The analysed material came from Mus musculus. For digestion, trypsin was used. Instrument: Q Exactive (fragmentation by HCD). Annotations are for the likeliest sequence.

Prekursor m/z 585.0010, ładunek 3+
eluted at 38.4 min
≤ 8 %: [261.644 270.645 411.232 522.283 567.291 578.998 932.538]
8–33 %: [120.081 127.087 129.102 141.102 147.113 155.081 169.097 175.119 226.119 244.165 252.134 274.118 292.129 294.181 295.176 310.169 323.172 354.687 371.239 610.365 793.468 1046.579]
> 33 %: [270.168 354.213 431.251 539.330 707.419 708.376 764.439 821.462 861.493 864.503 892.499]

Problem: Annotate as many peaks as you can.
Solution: 127.087: internal PG-CO, 141.102: internal PA-CO, 155.081: internal PG, 169.097: internal PA, 175.119: y1+, 226.119: internal QP, 252.134: internal PGP, 261.644: b5-H2O++, 270.168: y5++, 270.645: b5++, 310.169: b6-H2O++, 323.172: internal APGP, 354.213: y7++, 371.239: y3+, 411.232: b8++, 431.251: y9++, 522.283: b5-H2O+, 539.330: y5+, 578.998: parent-H2O+++, 610.365: y6+, 707.419: y7+, 708.376: b7+, 764.439: y8+, 793.468: a8+, 821.462: b8+, 861.493: y9+, 864.503: a9+, 892.499: b9+, 932.538: y10+, 1046.579: b11+

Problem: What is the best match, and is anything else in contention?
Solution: RGQPTPALAPGPAPAPVR
Estimated confidence: 99%

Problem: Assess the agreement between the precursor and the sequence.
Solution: The calculated m/z is 585.0004, so the error is +1.0 ppm.

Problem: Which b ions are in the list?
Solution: b5, b7, b8, b9 and b11.

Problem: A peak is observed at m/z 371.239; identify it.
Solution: It is y3+ at m/z 371.239: the last 3 residues (PVR), charge 1+.

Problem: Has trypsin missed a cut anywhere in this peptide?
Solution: n = 1; after R1.